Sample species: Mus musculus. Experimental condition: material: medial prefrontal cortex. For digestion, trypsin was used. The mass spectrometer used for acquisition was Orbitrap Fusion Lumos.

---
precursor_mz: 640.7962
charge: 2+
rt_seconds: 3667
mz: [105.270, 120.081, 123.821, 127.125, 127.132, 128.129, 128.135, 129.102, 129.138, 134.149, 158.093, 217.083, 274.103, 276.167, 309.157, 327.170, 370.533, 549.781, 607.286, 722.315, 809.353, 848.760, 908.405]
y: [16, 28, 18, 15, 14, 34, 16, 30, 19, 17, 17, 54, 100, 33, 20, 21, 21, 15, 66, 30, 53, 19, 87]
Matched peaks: 276.17 = y2 | 607.29 = y5 | 722.32 = y6 | 809.35 = y7 | 908.41 = y8 | 217.08 = b2 | 274.10 = b3 | 158.09 = y1-NH3
Suggested sequence: TDGVVSDMAETR 0.99
Modifications: none
Chemical formula: C50H85N15O22S
Calculated monoisotopic mass: 1279.5714 Da
Backbone bonds with an ion: 7 of 11
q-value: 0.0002
From protein: Copine-6 (Cpne6, Q9Z140)
Location: 442-453
Protein's organism: Mus musculus
Precursor neutral mass: 1279.578 Da
Termini: one end was not made by the enzyme
Residues whose order the peaks leave open: T1-D2, M8-E10, T11-R12